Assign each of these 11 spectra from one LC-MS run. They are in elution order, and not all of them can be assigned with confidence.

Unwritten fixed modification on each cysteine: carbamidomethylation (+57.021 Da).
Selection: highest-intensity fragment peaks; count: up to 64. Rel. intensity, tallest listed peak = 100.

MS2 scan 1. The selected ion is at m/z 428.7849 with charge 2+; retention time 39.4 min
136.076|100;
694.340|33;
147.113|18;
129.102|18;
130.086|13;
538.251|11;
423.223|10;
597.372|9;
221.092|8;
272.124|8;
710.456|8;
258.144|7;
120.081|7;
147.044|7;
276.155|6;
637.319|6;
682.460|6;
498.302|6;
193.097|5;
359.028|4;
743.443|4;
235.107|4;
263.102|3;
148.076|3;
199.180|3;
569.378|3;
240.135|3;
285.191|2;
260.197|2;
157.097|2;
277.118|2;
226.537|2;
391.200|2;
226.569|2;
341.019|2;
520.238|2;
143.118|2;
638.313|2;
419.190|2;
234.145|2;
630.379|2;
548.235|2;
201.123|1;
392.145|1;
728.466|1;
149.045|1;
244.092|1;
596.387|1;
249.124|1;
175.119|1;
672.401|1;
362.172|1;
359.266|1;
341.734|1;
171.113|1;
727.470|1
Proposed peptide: LIRDVLK
Confidence: weak, 60%
Alternatives: RVLEVIK [very weak, 30%]
Fragment matches under the best match:
- y1-H2O+, 129.10
- y1-NH3+, 130.09
- y1+, 147.11
- a2+, 199.18
- y2+, 260.20
- y3+, 359.27
- b4+, 498.30
- a5+, 569.38
- b5+, 597.37
- a6+, 682.46
- b6+, 710.46

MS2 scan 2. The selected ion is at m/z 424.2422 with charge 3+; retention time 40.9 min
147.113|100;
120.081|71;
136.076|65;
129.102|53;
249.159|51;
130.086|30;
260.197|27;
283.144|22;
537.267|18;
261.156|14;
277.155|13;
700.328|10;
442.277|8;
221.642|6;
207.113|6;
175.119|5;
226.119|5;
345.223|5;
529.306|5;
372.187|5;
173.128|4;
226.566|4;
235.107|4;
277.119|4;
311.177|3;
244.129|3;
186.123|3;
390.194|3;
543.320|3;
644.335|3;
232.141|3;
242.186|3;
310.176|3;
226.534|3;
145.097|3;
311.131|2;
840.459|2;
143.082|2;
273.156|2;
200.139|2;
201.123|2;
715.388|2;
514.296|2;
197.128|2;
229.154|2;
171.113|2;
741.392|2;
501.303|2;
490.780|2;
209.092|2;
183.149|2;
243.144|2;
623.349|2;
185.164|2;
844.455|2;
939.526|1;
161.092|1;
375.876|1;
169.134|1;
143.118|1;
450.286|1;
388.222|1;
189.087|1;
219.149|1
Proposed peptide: ANKISIDSPLGR
Confidence: strong, 90%
Theoretical neutral mass: 1269.7041 Da
Backbone bonds with an ion: 9 of 11
Protein match: Transcription elongation factor GreA (greA, H9UDF0)
Fragment matches:
- y1+, 175.12
- y4++, 221.64
- y2+, 232.14
- y3+, 345.22
- y4+, 442.28
- b5+, 514.30
- y5+, 529.31
- y10++, 543.32
- y6+, 644.34
- y8+, 844.46
- y9-H2O+, 939.53

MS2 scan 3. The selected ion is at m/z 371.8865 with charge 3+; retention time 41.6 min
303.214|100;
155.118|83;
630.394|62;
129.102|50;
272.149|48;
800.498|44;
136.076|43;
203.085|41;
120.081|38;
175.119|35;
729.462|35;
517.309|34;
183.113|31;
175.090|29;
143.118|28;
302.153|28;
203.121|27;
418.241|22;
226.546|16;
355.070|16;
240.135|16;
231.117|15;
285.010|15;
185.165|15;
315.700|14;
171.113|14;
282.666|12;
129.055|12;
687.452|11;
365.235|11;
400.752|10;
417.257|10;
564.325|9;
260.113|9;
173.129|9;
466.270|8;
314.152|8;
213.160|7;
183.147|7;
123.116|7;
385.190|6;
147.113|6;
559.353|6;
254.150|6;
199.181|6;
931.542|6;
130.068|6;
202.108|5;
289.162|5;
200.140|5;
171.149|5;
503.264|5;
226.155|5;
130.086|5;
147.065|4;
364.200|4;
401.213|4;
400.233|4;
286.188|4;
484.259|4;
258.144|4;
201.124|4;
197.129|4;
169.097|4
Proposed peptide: T[Dehydrated]VMAVLVDKR
Confidence: strong, 90%
Theoretical neutral mass: 1112.6376 Da
Backbone bonds with an ion: 8 of 9
Protein match: Iron-only hydrogenase system regulator (Ferpe_0286, H9UA84)
Fragment matches:
- internal-AV-CO, 143.12
- a2+, 155.12
- internal-AV, 171.11
- internal-MA-CO, 175.09
- y1+, 175.12
- b2+, 183.11
- internal-VL-CO, 185.17
- internal-MA, 203.09
- internal-VM-CO, 203.12
- internal-VL, 213.16
- internal-VM, 231.12
- y2-NH3+, 286.19
- internal-VMA, 302.15
- y2+, 303.21
- b3+, 314.15
- y5++, 315.70
- y6++, 365.24
- b4+, 385.19
- y3-H2O+, 400.23
- y7++, 400.75
- y3-NH3+, 401.21
- y3+, 418.24
- y8++, 466.27
- b5+, 484.26
- y4+, 517.31
- y5+, 630.39
- y6+, 729.46
- y7+, 800.50
- y8+, 931.54

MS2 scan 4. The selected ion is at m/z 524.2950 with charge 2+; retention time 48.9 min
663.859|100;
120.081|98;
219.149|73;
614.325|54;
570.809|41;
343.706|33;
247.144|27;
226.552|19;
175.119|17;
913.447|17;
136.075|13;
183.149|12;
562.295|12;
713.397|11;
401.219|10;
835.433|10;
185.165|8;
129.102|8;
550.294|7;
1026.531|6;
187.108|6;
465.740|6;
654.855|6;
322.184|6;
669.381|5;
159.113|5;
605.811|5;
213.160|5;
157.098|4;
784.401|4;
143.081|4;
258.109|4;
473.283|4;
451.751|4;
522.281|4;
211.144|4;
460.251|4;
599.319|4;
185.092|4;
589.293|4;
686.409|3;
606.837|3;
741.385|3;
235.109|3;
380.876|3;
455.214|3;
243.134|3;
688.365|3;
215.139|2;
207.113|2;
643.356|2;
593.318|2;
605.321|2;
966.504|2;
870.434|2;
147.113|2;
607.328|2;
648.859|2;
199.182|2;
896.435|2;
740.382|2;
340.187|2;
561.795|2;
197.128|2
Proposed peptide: IVFVEPSTR
Confidence: moderate, 65%
Fragment matches:
- Imm-F, 120.08
- y1+, 175.12
- a2+, 185.17
- b2+, 213.16
- y4+, 460.25
- y5+, 589.29
- y6+, 688.37
- y7+, 835.43

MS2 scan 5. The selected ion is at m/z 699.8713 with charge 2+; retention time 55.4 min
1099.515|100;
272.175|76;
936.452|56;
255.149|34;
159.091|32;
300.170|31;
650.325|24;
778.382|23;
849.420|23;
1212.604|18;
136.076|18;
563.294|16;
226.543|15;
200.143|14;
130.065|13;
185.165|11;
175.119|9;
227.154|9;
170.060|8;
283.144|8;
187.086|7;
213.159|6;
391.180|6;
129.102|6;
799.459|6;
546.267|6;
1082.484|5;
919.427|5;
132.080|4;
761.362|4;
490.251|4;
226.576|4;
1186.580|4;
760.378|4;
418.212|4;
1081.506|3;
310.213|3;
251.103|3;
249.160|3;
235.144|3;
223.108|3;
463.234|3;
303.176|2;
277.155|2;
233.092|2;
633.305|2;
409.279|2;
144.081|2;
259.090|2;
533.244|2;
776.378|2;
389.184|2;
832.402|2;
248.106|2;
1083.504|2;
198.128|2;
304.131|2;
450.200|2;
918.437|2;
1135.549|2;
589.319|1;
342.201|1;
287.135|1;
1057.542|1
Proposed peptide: VLEEEPLVVKDE
Confidence: strong, 85%
Theoretical neutral mass: 1397.7290 Da
Backbone bonds with an ion: 6 of 11
Protein match: Small-conductance mechanosensitive channel (Ferpe_1522, H9UDJ7)
Fragment matches:
- a2+, 185.17
- b2+, 213.16
- b3+, 342.20
- y3+, 391.18
- y4+, 490.25
- y5+, 589.32
- y7+, 799.46
- y9+, 1057.54
- y10+, 1186.58

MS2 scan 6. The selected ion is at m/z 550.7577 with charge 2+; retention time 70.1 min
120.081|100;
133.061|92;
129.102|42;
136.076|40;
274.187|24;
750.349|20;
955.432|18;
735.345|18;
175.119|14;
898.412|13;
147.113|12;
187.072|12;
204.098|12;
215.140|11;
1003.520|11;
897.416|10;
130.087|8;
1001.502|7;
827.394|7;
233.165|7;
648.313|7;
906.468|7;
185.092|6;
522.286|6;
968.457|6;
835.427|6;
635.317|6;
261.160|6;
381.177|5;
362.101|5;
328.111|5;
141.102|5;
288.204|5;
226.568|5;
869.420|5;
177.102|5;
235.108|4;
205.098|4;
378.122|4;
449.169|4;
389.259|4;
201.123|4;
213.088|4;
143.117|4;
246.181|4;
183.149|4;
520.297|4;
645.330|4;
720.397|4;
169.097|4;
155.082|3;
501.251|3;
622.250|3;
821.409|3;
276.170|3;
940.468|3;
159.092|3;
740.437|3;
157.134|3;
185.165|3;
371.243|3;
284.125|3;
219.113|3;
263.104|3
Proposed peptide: KFLMDDFAN
Confidence: very strong, 99%
Theoretical neutral mass: 1099.5008 Da
Backbone bonds with an ion: 7 of 8
Protein match: Chemotaxis signal transduction protein (Ferpe_1035, H9UCA0)
Fragment matches:
- Imm-F, 120.08
- y1+, 133.06
- y2-NH3+, 187.07
- y2+, 204.10
- internal-FA, 219.11
- internal-FL-CO, 233.17
- internal-DF-CO, 235.11
- internal-FL, 261.16
- internal-DF, 263.10
- b2+, 276.17
- internal-MDD, 362.10
- b3-H2O+, 371.24
- b3+, 389.26
- y4-NH3+, 449.17
- b4+, 520.30
- b5+, 635.32
- b6+, 750.35
- a7+, 869.42
- b7+, 897.42
- b8+, 968.46

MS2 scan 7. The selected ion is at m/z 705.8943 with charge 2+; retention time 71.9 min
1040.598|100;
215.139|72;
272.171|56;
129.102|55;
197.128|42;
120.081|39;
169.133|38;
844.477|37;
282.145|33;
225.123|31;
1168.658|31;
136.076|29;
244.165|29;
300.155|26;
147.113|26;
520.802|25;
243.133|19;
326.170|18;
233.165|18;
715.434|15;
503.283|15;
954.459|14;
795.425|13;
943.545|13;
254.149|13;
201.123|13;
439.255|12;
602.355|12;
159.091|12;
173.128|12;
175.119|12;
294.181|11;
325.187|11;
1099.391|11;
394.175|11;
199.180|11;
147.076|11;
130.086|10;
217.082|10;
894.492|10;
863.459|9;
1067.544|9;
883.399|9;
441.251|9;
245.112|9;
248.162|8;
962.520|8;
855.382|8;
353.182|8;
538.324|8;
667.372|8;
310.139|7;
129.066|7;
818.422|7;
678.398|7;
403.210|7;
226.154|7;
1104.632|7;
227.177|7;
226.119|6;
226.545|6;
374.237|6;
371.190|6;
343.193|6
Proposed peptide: EIGAPVELVQ[Deamidated]QVK
Confidence: strong, 95%
Alternatives: EIGAPVELVQQ[Deamidated]VK [very weak, 5%]
Theoretical neutral mass: 1409.7766 Da
Backbone bonds with an ion: 10 of 12
Protein match: Pyridoxal 5'-phosphate synthase subunit PdxS (pdxS, H9UEX8)
Fragment matches under the best match:
- internal-GA, 129.07
- y1-H2O+, 129.10
- y1-NH3+, 130.09
- y1+, 147.11
- internal-PV-CO, 169.13
- internal-PV, 197.13
- a2+, 215.14
- b2-H2O+, 225.12
- internal-GAP, 226.12
- b2+, 243.13
- b3-H2O+, 282.15
- b3+, 300.16
- internal-GAPV, 325.19
- internal-PVE, 326.17
- b4-H2O+, 353.18
- b4+, 371.19
- y3+, 374.24
- internal-PVEL, 439.26
- y4+, 503.28
- y9++, 520.80
- internal-PVELV, 538.32
- y5+, 602.36
- y6+, 715.43
- y7+, 844.48
- y8+, 943.55
- y9+, 1040.60
- y11+, 1168.66

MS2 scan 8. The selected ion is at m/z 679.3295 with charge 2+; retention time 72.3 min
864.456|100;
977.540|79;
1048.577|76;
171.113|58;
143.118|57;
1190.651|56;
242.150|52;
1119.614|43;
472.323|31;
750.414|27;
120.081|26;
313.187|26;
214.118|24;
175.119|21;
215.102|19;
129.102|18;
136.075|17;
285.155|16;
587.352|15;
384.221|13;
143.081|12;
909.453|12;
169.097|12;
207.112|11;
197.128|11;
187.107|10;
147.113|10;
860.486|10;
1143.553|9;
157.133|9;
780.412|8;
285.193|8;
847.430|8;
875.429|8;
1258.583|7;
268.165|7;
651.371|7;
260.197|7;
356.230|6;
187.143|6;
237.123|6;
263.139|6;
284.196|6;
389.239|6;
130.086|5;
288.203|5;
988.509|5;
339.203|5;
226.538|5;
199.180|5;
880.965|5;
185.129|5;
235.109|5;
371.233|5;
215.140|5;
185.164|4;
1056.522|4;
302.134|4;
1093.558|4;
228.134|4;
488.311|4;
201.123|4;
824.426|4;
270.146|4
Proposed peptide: VDSFEEYVEIK
Confidence: very strong, 99%
Theoretical neutral mass: 1356.6449 Da
Backbone bonds with an ion: 10 of 10
Protein match: Pyridoxal 5'-phosphate synthase subunit PdxT (pdxT, H9UEX7)
Fragment matches:
- Imm-F, 120.08
- y1-H2O+, 129.10
- y1-NH3+, 130.09
- Imm-Y, 136.08
- y1+, 147.11
- a2+, 187.11
- b2+, 215.10
- y2+, 260.20
- b3+, 302.13
- y3+, 389.24
- y4+, 488.31
- y5+, 651.37
- y6+, 780.41
- y7+, 909.45
- y8+, 1056.52
- y9+, 1143.55
- y10+, 1258.58

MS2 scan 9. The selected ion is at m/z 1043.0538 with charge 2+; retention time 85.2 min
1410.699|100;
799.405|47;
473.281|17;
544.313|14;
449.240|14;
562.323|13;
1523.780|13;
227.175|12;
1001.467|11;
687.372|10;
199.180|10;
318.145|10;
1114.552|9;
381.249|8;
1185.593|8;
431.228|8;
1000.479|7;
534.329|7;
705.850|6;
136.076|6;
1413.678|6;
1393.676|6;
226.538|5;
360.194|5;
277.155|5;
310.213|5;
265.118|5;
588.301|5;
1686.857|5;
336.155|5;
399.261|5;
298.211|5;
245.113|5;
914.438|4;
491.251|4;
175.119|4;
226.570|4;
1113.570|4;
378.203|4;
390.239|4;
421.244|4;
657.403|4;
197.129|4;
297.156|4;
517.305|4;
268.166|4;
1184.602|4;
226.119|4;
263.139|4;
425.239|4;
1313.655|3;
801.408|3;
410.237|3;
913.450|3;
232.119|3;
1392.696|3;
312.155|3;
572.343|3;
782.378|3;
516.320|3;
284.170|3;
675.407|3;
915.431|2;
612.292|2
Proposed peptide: LIATYLPQALSN[Deamidated]PNDLNAR
Confidence: moderate, 75%
Alternatives: LIATYLPQ[Deamidated]ALSNPNDLNAR [very weak, 20%]
Protein match: Alcohol dehydrogenase, class IV (Ferpe_1767, H9UE77)
Fragment matches under the best match:
- Imm-Y, 136.08
- y1+, 175.12
- a2+, 199.18
- internal-PQ, 226.12
- b2+, 227.18
- internal-TY, 265.12
- internal-YL, 277.16
- internal-PQA, 297.16
- b3+, 298.21
- internal-ATY-H2O, 318.15
- internal-ATY, 336.16
- y3+, 360.19
- internal-TYL, 378.20
- b4-H2O+, 381.25
- b4+, 399.26
- internal-LPQA, 410.24
- internal-IATY, 449.24
- y4+, 473.28
- a5+, 534.33
- b5-H2O+, 544.31
- b5+, 562.32
- y5+, 588.30
- b6-H2O+, 657.40
- b6+, 675.41
- y13++, 705.85
- y7-NH3+, 782.38
- y7+, 799.41
- y8+, 914.44
- y9+, 1001.47
- y10+, 1114.55
- y11+, 1185.59
- y12+, 1313.66
- y13-H2O+, 1392.70
- y13-NH3+, 1393.68
- y13+, 1410.70
- y14+, 1523.78
- y15+, 1686.86

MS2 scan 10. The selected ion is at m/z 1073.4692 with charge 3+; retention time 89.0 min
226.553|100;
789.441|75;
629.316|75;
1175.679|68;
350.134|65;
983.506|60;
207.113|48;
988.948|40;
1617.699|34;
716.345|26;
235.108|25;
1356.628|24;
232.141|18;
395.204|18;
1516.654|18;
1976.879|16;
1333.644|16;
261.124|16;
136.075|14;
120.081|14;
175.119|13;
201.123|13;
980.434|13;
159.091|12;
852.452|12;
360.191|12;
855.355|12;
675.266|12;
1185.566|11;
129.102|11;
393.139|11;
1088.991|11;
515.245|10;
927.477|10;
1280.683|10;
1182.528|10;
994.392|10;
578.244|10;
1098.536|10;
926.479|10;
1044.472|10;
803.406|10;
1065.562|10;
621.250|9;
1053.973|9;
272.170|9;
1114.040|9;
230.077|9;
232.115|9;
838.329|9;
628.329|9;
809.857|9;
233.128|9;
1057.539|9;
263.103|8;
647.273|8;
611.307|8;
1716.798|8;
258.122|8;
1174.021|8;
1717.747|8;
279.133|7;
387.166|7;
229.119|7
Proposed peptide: SFDIDNYWAEPYVTCGNSDGPLSPHYGR as its M+1 isotope
Confidence: very strong, 99%
Theoretical neutral mass: 3216.3883 Da
Backbone bonds with an ion: 19 of 27
Protein match: Cellobiose phosphorylase (Ferpe_0816, H9UBN9)
Fragment matches:
- Imm-F, 120.08
- Imm-Y, 136.08
- Imm-W, 159.09
- y1+, 175.12
- internal-VT, 201.12
- a2+, 207.11
- internal-DI, 229.12
- internal-DN, 230.08
- y2+, 232.14
- internal-PY-CO, 233.13
- b2+, 235.11
- y4-NH3++, 258.12
- internal-PY, 261.12
- internal-FD, 263.10
- b3+, 350.13
- internal-PYV, 360.19
- internal-WAE, 387.17
- internal-DNY, 393.14
- y3+, 395.20
- b5+, 578.24
- y5+, 629.32
- b6-NH3+, 675.27
- y6+, 716.35
- b7-NH3+, 838.33
- b7+, 855.36
- y8+, 926.48
- y8+ M+1, 927.48
- y18-NH3++, 980.43
- y9+, 983.51
- y18++, 988.95
- y19-H2O++, 1044.47
- y20++, 1088.99
- y10+, 1098.54
- y11+, 1185.57
- y13+, 1356.63
- y14+, 1516.65
- y15+, 1617.70
- y16+, 1716.80
- y18+, 1976.88

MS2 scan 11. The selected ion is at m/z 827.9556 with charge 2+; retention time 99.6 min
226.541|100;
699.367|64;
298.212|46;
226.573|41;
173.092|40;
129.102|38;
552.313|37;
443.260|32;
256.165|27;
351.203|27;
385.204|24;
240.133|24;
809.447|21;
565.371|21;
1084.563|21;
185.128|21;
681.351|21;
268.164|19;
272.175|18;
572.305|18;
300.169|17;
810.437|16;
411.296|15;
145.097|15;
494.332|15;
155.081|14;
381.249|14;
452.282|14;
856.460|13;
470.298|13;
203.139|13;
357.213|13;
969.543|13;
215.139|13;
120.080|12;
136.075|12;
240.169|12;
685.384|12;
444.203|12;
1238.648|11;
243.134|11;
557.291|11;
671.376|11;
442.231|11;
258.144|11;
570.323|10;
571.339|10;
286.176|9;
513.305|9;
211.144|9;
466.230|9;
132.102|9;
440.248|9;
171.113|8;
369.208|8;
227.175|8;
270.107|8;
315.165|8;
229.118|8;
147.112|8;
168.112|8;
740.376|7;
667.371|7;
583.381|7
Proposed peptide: WLLSQEVIDPGITAL
Confidence: strong, 85%
Theoretical neutral mass: 1653.8978 Da
Backbone bonds with an ion: 7 of 14
Protein match: ABC-type dipeptide transport system, periplasmic component (Ferpe_1462, H9UDD8)
Fragment matches:
- y1+, 132.10
- y2-H2O+, 185.13
- y2+, 203.14
- a2+, 272.18
- y3-H2O+, 286.18
- b2+, 300.17
- y6+, 571.34
- b6-NH3+, 740.38
- b7+, 856.46
- b8+, 969.54
- b9+, 1084.56
- b11+, 1238.65

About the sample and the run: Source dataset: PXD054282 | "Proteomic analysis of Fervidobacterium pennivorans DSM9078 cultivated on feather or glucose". Taxonomy: Fervidobacterium pennivorans DSM 9078. Sample details: strain: DSM 9078; genome: CP003260. Digestion protease: trypsin. Mass spectrometer used: Orbitrap Exploris 480.